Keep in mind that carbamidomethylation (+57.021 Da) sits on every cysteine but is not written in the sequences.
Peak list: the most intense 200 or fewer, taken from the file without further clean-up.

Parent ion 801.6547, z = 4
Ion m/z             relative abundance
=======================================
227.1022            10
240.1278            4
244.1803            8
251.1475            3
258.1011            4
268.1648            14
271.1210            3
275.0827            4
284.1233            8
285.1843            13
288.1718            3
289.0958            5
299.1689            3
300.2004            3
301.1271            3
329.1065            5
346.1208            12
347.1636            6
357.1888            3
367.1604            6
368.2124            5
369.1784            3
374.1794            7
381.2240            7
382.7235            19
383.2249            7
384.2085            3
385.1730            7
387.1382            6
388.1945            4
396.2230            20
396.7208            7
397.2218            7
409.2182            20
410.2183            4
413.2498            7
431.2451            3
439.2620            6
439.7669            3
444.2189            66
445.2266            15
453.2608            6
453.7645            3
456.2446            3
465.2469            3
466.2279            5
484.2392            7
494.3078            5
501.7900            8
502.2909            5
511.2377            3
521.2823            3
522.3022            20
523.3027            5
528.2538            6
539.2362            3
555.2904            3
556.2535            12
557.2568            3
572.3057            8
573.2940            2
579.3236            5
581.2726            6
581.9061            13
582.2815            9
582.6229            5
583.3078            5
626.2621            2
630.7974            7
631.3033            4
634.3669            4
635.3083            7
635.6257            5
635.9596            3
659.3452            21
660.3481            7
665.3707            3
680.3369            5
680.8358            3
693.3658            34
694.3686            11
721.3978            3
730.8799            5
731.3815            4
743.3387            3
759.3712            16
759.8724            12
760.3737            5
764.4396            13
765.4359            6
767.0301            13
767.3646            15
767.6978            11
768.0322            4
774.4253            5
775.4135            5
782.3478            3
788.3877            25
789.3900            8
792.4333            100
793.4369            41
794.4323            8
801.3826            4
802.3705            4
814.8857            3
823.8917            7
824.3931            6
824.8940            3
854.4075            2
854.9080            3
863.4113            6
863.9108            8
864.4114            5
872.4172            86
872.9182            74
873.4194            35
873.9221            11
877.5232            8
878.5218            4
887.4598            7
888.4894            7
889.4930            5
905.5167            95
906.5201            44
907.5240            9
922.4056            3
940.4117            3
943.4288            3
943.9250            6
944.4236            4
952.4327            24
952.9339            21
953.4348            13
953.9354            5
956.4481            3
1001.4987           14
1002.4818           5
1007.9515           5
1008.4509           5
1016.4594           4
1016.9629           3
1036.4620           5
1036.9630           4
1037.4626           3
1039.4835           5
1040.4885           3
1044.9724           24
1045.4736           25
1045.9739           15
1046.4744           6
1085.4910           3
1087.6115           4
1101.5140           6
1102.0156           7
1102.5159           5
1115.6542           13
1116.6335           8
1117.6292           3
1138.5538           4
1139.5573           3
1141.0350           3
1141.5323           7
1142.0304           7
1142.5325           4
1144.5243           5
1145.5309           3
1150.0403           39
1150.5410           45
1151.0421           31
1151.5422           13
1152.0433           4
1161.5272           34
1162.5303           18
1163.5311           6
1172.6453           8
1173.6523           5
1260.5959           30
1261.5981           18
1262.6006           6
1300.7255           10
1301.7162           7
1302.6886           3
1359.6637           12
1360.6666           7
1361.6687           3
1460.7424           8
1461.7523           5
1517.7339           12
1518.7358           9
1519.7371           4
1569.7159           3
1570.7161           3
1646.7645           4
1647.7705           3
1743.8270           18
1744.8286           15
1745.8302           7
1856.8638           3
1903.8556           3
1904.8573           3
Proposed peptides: {"ASLHIGNVLPIGQCPEGTVVCNVESKPGDR": "confident"}
Elemental formula: C135H223N41O45S2; Calculated mass: 3202.5863 Da; Precursor error: +1.1 ppm; Intensity explained: 82%; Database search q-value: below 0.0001; Precursor neutral mass: 3202.590 Da; Residues the ladder does not order: A1-H4, G17-T18, S25-K26, G28-R30
Labelled peaks: 347.1636 = y3; 444.2189 = y4; 659.3452 = y6; 788.3877 = y7; 887.4598 = y8; 1001.4987 = y9; 1161.5272 = y10; 581.2726 = y10 2+; 1260.5959 = y11; 630.7974 = y11 2+; 1359.6637 = y12; 680.3369 = y12 2+; 1517.7339 = y14; 759.3712 = y14 2+; 1646.7645 = y15; 823.8917 = y15 2+; 1743.8270 = y16; 872.4172 = y16 2+; 1903.8556 = y17; 952.4327 = y17 2+; 1016.4594 = y18 2+; 1044.9724 = y19 2+; 1101.5140 = y20 2+; 1150.0403 = y21 2+; 767.0301 = y21 3+; 409.2182 = b4; 522.3022 = b5; 579.3236 = b6; 693.3658 = b7; 792.4333 = b8; 905.5167 = b9; 453.2608 = b9 2+; 501.7900 = b10 2+; 1115.6542 = b11; 1300.7255 = b13; 730.8799 = b14 2+; 555.2904 = y5-NH3; 814.8857 = y15-H2O 2+; 863.4113 = y16-H2O 2+; 863.9108 = y16-NH3 2+; 943.4288 = y17-H2O 2+; 943.9250 = y17-NH3 2+; 1007.9515 = y18-NH3 2+; 1036.4620 = y19-NH3 2+; 1141.0350 = y21-H2O 2+; 1141.5323 = y21-NH3 2+; 774.4253 = b8-H2O; 775.4135 = b8-NH3; 888.4894 = b9-NH3; 381.2240 = a4; 494.3078 = a5; 665.3707 = a7; 764.4396 = a8; 877.5232 = a9; 227.1022 = internal PE; 251.1475 = internal LH; 268.1648 = internal PIG; 284.1233 = internal PEG; 289.0958 = internal QC; 299.1689 = internal IGQ; 385.1730 = internal PEGT; 396.2230 = internal PIGQ; 484.2392 = internal PEGTV; 556.2535 = internal PIGQC; 583.3078 = internal PEGTVV; 410.2183 = b4 isotope; 445.2266 = y4 isotope; 453.7645 = b9 2+ isotope; 502.2909 = b10 2+ isotope; 523.3027 = b5 isotope; 557.2568 = internal PIGQC isotope; 631.3033 = y11 2+ isotope; 660.3481 = y6 isotope; 680.8358 = y12 2+ isotope; 694.3686 = b7 isotope; 731.3815 = b14 2+ isotope; 759.8724 = y14 2+ isotope; 760.3737 = y14 2+ 2nd isotope; 765.4359 = a8 isotope; 767.3646 = y21 3+ isotope; 767.6978 = y21 3+ 2nd isotope; 768.0322 = y21 3+ 3rd isotope; 789.3900 = y7 isotope; 793.4369 = b8 isotope; 824.3931 = y15 2+ isotope; 824.8940 = y15 2+ 2nd isotope; 864.4114 = y16-NH3 2+ isotope; 872.9182 = y16 2+ isotope; 873.4194 = y16 2+ 2nd isotope; 873.9221 = y16 2+ 3rd isotope; 878.5218 = a9 isotope; 889.4930 = b9-NH3 isotope; 906.5201 = b9 isotope; 907.5240 = b9 2nd isotope; 944.4236 = y17-NH3 2+ isotope; 952.9339 = y17 2+ isotope; 953.4348 = y17 2+ 2nd isotope; 953.9354 = y17 2+ 3rd isotope; 1008.4509 = y18-NH3 2+ isotope; 1016.9629 = y18 2+ isotope; 1036.9630 = y19-NH3 2+ isotope; 1037.4626 = y19-NH3 2+ 2nd isotope; 1045.4736 = y19 2+ isotope; 1045.9739 = y19 2+ 2nd isotope; 1046.4744 = y19 2+ 3rd isotope; 1102.0156 = y20 2+ isotope; 1102.5159 = y20 2+ 2nd isotope; 1142.0304 = y21-NH3 2+ isotope; 1142.5325 = y21-NH3 2+ 2nd isotope; 1150.5410 = y21 2+ isotope; 1151.0421 = y21 2+ 2nd isotope; 1151.5422 = y21 2+ 3rd isotope; 1162.5303 = y10 isotope; 1163.5311 = y10 2nd isotope; 1261.5981 = y11 isotope; 1262.6006 = y11 2nd isotope; 1360.6666 = y12 isotope; 1361.6687 = y12 2nd isotope; 1518.7358 = y14 isotope; 1519.7371 = y14 2nd isotope; 1647.7705 = y15 isotope; 1744.8286 = y16 isotope; 1745.8302 = y16 2nd isotope; 1904.8573 = y17 isotope

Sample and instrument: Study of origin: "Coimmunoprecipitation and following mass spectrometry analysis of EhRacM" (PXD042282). The sample material stems from Entamoeba histolytica HM-1:IMSS. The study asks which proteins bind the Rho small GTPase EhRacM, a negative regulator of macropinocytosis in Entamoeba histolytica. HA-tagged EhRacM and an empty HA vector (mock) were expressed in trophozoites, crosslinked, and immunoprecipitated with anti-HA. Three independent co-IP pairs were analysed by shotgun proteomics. The sample: strain: HM-1:IMSS; material: trophozoites; genotype: empty vector (pEhEx-HA mock); treatment: DSP crosslinking; medium: BIS medium; extract: anti-HA co-immunoprecipitation eluate. Proteins were cut into peptides with trypsin. Spectra from Orbitrap Fusion Lumos.